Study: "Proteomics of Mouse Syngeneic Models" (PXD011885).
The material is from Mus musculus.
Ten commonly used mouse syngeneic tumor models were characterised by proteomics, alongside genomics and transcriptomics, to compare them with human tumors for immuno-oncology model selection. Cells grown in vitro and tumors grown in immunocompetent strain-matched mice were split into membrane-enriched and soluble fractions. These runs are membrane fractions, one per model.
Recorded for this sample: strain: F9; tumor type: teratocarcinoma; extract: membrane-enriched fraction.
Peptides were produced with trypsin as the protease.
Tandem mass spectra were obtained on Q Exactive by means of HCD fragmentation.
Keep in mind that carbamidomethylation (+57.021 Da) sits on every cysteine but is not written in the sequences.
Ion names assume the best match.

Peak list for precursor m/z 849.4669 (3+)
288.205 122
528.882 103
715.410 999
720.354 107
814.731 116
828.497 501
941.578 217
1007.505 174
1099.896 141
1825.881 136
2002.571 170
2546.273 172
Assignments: 288.205 y2; 715.410 y6; 828.497 y7; 941.578 y8; 1007.505 b10
Proposed peptide: FLGGTTDTTILEADAVLLGLQEIR - 0.60